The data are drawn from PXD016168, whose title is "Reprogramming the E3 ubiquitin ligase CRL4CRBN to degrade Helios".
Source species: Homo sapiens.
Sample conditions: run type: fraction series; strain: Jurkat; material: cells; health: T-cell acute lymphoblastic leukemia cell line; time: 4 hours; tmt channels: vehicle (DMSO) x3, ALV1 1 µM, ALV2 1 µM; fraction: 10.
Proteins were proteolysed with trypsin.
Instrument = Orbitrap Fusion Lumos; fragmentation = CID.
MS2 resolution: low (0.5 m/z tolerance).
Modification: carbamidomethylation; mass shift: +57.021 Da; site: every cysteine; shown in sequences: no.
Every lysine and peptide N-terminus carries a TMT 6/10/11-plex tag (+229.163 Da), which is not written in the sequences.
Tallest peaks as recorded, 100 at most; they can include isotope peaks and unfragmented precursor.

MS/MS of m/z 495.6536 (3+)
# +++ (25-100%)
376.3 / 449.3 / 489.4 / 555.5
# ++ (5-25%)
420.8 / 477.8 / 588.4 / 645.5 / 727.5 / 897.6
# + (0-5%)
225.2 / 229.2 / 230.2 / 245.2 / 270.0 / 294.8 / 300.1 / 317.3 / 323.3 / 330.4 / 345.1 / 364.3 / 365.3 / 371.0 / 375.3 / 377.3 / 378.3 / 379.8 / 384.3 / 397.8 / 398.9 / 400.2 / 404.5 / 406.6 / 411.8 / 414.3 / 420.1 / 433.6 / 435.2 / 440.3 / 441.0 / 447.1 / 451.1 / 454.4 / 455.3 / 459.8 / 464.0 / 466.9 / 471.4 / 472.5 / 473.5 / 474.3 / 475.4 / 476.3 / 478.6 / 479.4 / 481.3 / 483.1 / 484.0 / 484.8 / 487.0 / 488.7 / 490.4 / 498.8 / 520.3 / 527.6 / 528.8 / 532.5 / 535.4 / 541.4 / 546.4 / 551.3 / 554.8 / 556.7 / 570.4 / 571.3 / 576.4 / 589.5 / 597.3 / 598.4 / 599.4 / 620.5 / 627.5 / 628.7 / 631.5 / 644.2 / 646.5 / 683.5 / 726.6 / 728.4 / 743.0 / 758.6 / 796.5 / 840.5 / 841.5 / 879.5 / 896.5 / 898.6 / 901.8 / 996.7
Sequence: SPLAELGVLK
ID confidence: 0.99
Other contenders: none
Modifications: only the fixed ones
Formula: C63[13C]8H123N13[15N]2O18
Mass error: +0.7 ppm
Explained intensity: 87%
Protein: DNA excision repair protein ERCC-6-like (ERCC6L, Q2NKX8)
Location: 399-408
Species: Homo sapiens
Neutral mass: 1483.939 Da
Peak labels: b5²⁺ 364.3, y1 376.3, y1+i 377.3, y5²⁺ 379.8, b6²⁺ 420.8, b7²⁺ 449.3, y2 489.4, y2+i 490.4, b9²⁺ 555.5, y3 588.4, y3+i 589.5, y4 645.5, y4+i 646.5, b5 727.5, b5+i 728.4, b7 897.6, b7+i 898.6